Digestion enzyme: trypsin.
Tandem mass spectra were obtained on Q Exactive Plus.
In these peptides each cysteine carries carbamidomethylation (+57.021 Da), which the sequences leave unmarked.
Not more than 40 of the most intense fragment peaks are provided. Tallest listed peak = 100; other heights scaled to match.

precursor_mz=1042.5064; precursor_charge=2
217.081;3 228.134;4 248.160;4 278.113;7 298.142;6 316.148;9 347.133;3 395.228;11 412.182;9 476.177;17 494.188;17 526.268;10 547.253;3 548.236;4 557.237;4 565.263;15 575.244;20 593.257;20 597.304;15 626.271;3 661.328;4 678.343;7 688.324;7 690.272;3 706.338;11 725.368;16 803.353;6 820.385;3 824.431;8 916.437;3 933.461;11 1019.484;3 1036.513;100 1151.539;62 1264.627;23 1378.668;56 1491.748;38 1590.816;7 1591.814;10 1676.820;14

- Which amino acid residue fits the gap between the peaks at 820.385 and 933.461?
  Observed 113.076, residue mass 113.084, matched to leucine or isoleucine (L/I).

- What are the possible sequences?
  GGYSEVINLDPDVQAMFTK
Estimated probability: 99%

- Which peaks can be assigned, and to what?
  217.081 -> int SE | 228.134 -> int IN | 248.160 -> y2 | 278.113 -> b3 | 298.142 -> int SEV-18 | 316.148 -> int SEV | 347.133 -> b4-18 | 395.228 -> y3 | 476.177 -> b5-18 | 494.188 -> b5 | 526.268 -> y4 | 565.263 -> a6 | 575.244 -> b6-18 | 593.257 -> b6 | 597.304 -> y5 | 678.343 -> a7 | 688.324 -> b7-18 | 706.338 -> b7 | 725.368 -> y6 | 803.353 -> b8-17 | 820.385 -> b8 | 824.431 -> y7 | 916.437 -> b9-17 | 933.461 -> b9 | 1019.484 -> y9-17 | 1036.513 -> y9 | 1151.539 -> y10 | 1264.627 -> y11 | 1378.668 -> y12 | 1491.748 -> y13 | 1590.816 -> y14 | 1591.814 -> y14 isotope